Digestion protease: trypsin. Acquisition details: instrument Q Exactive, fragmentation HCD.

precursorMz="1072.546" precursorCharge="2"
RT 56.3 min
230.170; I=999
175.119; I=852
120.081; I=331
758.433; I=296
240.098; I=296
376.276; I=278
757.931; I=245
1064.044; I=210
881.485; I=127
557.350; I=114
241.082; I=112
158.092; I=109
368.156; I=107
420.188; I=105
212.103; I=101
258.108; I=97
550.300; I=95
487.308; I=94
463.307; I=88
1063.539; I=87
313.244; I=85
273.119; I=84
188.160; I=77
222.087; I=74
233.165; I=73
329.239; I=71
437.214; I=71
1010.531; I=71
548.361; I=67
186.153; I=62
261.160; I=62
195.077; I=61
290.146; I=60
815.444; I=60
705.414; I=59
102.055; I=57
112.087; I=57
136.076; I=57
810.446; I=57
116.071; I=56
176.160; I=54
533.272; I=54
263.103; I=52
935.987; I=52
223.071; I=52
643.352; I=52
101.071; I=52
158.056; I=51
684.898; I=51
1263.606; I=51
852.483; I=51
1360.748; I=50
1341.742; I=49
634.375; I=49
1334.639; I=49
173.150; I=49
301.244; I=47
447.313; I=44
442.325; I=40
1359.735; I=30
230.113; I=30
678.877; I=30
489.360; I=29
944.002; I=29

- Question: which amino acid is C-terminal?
  Arginine, R.

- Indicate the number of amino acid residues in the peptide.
  Residues: 15.

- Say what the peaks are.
  - 101.07: imm. Q
- 102.06: a1
- 112.09: imm. R-NH3
- 120.08: imm. F
- 158.09: y1-NH3
- 175.12: y1
- 230.11: a2
- 230.17: cleaved tag
- 233.17: internal FL-CO
- 240.10: b2-H2O
- 241.08: b2-NH3
- 258.11: b2
- 261.16: internal FL
- 263.10: internal DF
- 273.12: y2-NH3
- 290.15: y2
- 368.16: b3-H2O
- 420.19: y3-NH3
- 437.21: y3
- 487.31: internal K(tmt)E
- 533.27: y4-NH3
- 550.30: y4
- 634.38: internal FK(tmt)E
- 705.41: internal FK(tmt)EA
- 757.93: y10++
- 758.43: y10++ isotope
- 810.45: y6
- 815.44: y11++
- 881.49: y7
- 944.00: y13++
- 1010.53: y8
- 1063.54: precursor-H2O++
- 1064.04: precursor-NH3++
- 1263.61: b8
- 1334.64: b9

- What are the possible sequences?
  EQQEDFK(tmt)EAFLLFDR
Match probability: 0.99

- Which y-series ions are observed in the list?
  y1, y2, y3, y4, y6, y7, y8, y10, y11 and y13.